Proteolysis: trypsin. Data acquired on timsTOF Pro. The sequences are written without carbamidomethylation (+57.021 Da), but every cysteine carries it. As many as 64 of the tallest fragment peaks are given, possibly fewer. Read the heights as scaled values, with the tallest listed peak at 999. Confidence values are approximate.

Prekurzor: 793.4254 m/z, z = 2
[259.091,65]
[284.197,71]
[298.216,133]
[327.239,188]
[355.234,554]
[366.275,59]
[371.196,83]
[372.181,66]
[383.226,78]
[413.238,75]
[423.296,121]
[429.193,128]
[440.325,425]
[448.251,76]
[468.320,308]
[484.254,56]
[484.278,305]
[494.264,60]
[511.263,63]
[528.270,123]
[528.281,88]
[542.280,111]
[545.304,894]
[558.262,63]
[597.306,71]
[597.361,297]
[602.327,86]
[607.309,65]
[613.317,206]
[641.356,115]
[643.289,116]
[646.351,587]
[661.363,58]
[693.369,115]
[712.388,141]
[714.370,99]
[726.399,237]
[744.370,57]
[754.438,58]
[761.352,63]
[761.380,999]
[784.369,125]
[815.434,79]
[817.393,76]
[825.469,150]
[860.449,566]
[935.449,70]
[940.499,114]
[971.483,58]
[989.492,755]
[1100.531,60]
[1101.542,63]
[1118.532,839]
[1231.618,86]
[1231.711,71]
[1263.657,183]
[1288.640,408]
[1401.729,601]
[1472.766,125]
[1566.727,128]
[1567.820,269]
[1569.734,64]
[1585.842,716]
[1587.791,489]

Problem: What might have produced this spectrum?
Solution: LAIGLEEVDTPATTR (99%)

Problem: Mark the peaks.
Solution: [(448.25, "y4+"), (545.30, "y5+"), (646.35, "y6+"), (761.38, "y7+"), (860.45, "y8+"), (989.49, "y9+"), (1118.53, "y10+"), (1231.62, "y11+"), (1288.64, "y12+"), (1401.73, "y13+"), (1472.77, "y14+"), (298.22, "b3+"), (355.23, "b4+"), (468.32, "b5+"), (597.36, "b6+"), (726.40, "b7+"), (825.47, "b8+"), (940.50, "b9+"), (528.28, "y5-NH3+"), (971.48, "y9-H2O+"), (1100.53, "y10-H2O+"), (607.31, "y11-H2O++"), (327.24, "a4+"), (440.33, "a5+"), (1585.84, "parent+"), (259.09, "int EE"), (284.20, "int IGL"), (413.24, "int IGLE"), (1101.54, "y10-H2O+ isotope")]

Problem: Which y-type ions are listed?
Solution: y4, y5, y6, y7, y8, y9, y10, y11, y12, y13 and y14.

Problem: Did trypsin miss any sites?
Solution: No site was missed.

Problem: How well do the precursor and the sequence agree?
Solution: The error is +0.2 ppm, given a calculated m/z of 793.4252.

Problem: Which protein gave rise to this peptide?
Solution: Two-component response regulator (CCNA_02783, A0A0H3CD37), residues 204 to 218.